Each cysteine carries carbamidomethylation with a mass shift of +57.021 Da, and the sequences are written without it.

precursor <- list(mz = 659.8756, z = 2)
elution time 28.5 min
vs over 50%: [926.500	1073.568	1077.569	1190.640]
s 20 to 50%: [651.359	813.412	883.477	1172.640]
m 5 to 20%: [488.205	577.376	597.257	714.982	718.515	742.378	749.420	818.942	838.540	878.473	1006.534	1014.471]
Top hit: KLAQEGDALFVK
P(correct): 99%
Next best: n/a
Formula: C60H99N15O18 | Bonds covered: 10 of 11 | Measured neutral mass: 1317.737 Da | Residues the ladder does not order: G6-D7
Fragment annotation:
ion	m/z
y10	1077.569
b10	1073.568
y11	1190.640
b9	926.500
b11	1172.640
b8	813.412
precursor-NH3++	651.359
y8	878.473
y5	577.376
y9	1006.534
y7	749.420
b7	742.378

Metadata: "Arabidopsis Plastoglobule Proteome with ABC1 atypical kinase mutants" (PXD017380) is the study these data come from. The sample was taken from Arabidopsis thaliana. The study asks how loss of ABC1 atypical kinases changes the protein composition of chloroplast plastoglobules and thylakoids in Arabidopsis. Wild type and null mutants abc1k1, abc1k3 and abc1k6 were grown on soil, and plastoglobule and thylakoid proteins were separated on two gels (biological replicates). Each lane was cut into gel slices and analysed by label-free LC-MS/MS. Experimental condition: strain: Col-0; time: 2.5 weeks growth; medium: soil, 16 hour photoperiod. Digestion enzyme: trypsin. Analysis was carried out on Q Exactive.